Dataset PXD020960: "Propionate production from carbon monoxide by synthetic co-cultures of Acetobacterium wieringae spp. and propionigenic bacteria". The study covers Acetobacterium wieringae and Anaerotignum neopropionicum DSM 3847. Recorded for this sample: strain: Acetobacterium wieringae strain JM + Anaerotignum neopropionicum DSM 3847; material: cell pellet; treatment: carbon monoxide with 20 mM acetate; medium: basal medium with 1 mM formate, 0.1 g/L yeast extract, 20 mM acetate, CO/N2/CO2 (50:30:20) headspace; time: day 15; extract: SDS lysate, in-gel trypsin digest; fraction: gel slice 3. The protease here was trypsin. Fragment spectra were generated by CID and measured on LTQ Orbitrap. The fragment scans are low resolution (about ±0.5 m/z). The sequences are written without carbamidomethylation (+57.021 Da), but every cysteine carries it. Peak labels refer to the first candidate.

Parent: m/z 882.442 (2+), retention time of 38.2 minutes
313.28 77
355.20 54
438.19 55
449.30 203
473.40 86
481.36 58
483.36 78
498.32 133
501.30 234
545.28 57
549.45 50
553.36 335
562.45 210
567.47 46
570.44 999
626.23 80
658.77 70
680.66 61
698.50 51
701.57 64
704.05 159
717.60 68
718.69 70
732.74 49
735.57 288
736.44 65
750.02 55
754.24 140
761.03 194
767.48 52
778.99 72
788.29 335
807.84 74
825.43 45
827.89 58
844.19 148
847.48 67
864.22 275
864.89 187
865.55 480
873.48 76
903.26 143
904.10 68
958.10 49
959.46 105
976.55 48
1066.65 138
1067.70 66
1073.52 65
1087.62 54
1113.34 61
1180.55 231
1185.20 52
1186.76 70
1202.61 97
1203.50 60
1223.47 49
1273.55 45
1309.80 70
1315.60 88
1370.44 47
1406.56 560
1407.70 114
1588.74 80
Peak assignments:
| m/z | ion |
|---|---|
| 438.19 | b4-NH3 |
| 449.30 | y4 |
| 545.28 | y5-NH3 |
| 562.45 | y5 |
| 704.05 | y12++ |
| 761.03 | y13++ |
| 788.29 | y7 |
| 844.19 | b7-NH3 |
| 873.48 | precursor-H2O++ |
| 903.26 | y8 |
| 904.10 | y8 isotope |
| 959.46 | b8-NH3 |
| 976.55 | b8 |
| 1066.65 | y9 |
| 1067.70 | y9 isotope |
| 1180.55 | y10 |
| 1202.61 | b10 |
| 1203.50 | b10 isotope |
| 1309.80 | y11 |
| 1315.60 | b11 |
| 1406.56 | y12 |
| 1407.70 | y12 isotope |
Call: WGNPENYDLILNTSK
How sure: high, 90%
Modified residues: none
Chemical formula: C79H118N20O26
Calculated monoisotopic mass: 1762.8526 Da
Explained intensity: 39%
Bonds covered: 9 of 14
Protein: Cytidylate kinase (cmk_3, A0A136WBG4)
Taxon: Anaerotignum neopropionicum
Order taken from the database: W1-G2, N12-K15